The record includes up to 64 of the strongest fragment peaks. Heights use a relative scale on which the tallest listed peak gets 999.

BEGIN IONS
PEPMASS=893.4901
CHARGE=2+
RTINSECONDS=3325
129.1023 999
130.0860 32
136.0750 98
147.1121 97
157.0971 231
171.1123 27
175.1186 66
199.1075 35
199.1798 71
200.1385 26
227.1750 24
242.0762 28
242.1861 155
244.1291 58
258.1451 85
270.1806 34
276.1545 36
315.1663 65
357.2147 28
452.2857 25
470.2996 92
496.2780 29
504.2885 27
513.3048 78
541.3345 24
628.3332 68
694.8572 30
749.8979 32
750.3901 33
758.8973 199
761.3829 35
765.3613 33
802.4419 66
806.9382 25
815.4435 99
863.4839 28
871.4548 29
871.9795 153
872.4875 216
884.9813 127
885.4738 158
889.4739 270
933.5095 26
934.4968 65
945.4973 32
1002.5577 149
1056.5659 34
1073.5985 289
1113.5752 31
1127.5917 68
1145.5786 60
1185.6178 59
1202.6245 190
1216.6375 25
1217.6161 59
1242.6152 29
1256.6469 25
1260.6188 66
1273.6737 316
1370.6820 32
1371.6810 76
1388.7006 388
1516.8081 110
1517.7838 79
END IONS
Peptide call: [+43.0058]-LLKDAEALSQRLEEK - 0.99
Theoretical neutral mass: 1784.9632 Da; Precursor mass error: +1.4 ppm; Explained intensity: 73%; From protein: Myosin-10 (MYH10, P35580); Location: 1397-1411; Protein's organism: Homo sapiens; Order taken from the database: Q10-E13
Assigned peaks:
* 129.10 = a1
* 130.09 = y1-17
* 147.11 = y1
* 157.10 = b1
* 242.19 = a2
* 244.13 = int KD
* 258.15 = y2-18
* 270.18 = b2
* 276.15 = y2
* 315.17 = int KDA
* 357.21 = int LKD
* 496.28 = b4-17
* 513.30 = b4
* 628.33 = y11-18^2
* 694.86 = y12^2
* 749.90 = y13-18^2
* 750.39 = y13-17^2
* 758.90 = y13^2
* 802.44 = y6
* 806.94 = y14-17^2
* 815.44 = y14^2
* 871.45 = y7-18
* 884.98 = precursor-17^2
* 889.47 = y7
* 1002.56 = y8
* 1056.57 = y9-17
* 1073.60 = y9
* 1185.62 = y10-17
* 1202.62 = y10
* 1256.65 = y11-17
* 1273.67 = y11
* 1370.68 = y12-18
* 1371.68 = y12-17
* 1388.70 = y12
* 1516.81 = y13

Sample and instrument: Sample organism: Homo sapiens. The sample: material: lung tissue; clinical group: lung squamous cell carcinoma tumor; method: label-free LC-MS/MS, Q Exactive, basic reversed-phase fractionation; fraction: bRPLC fraction 06. Digested with trypsin. Which fragmentation method? HCD.